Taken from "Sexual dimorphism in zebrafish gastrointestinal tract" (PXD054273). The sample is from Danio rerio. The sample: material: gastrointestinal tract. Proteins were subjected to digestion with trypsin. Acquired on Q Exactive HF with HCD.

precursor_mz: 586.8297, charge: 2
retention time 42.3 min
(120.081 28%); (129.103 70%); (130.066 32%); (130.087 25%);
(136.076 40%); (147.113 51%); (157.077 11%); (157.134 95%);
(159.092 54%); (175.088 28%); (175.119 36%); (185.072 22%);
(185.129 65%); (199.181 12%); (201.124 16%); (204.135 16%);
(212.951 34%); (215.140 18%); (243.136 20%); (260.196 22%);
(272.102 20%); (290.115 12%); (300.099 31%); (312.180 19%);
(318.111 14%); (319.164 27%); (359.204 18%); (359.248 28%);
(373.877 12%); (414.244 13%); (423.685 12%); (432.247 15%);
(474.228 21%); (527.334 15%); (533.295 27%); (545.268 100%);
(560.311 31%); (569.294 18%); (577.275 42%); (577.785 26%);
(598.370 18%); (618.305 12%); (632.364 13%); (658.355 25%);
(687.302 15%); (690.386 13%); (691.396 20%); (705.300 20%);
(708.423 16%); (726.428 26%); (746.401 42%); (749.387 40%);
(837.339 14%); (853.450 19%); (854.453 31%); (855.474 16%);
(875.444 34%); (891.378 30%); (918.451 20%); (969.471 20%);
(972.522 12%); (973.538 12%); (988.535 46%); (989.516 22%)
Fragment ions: 129.103 [y1-H2O], 130.087 [y1-NH3], 147.113 [y1], 157.134 [a2], 185.129 [b2], 204.135 [y2], 319.164 [y3], 432.247 [y4], 533.295 [y5], 632.364 [y6], 746.401 [y7], 875.444 [y8], 988.535 [y9]
Suggested sequence: AILENVTLN(deam)GK - very high, 99%
PTMs: deamidation on N9; Calculated monoisotopic mass: 1171.6449 Da; Precursor error: -0.0 ppm; Explained intensity: 30%; Bond coverage: 9 of 10; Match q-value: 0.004; Residues the ladder does not order: A1-I2